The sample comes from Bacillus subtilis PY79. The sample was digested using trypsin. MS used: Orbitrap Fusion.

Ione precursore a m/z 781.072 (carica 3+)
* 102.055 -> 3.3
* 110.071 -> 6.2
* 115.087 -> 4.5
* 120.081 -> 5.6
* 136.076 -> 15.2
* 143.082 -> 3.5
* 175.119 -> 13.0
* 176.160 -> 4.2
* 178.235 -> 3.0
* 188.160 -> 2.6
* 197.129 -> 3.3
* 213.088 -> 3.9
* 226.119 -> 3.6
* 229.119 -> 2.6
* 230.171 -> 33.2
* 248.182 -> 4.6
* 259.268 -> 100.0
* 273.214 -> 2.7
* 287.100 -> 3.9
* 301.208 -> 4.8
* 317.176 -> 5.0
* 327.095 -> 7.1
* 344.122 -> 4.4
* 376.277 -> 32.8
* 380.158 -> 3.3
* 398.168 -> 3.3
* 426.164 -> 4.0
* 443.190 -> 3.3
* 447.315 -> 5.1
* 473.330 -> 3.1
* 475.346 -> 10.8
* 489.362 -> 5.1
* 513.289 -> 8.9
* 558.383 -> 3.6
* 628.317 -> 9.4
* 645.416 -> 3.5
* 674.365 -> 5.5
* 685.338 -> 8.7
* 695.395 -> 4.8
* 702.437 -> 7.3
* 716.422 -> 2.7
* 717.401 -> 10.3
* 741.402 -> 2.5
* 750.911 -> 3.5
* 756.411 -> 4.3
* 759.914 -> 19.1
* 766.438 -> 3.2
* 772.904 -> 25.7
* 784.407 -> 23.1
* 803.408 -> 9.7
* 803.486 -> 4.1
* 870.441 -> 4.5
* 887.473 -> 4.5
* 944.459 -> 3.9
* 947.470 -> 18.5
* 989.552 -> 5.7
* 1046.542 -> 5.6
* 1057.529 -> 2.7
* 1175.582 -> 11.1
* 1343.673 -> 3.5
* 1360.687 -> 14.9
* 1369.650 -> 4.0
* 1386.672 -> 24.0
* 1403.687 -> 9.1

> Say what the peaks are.
376.277	y_1 +K(tmt)
475.346	y_2 +V
766.438	y_5 +GSM(ox)
301.208	b_1 +(tmt)-A
513.289	b_3 +PN(deam)
628.317	b_4 +N(deam)
685.338	b_5 +G
784.407	b_6 +V
947.470	b_7 +Y
1046.542	b_8 +V
1175.582	b_9 +E
558.383	y_3-CH4SO
645.416	y_4-CH4SO
702.437	y_5-CH4SO
803.486	y_6-CH4SO
989.552	y_8-CH4SO
273.214	a_1
756.411	a_6
102.055	Imm-E
136.076	Imm-Y
230.171	intact tag

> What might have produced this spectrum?
(tmt)-APN(deam)N(deam)GVYVEIGETGSM(ox)VK(tmt)
Conf.: secure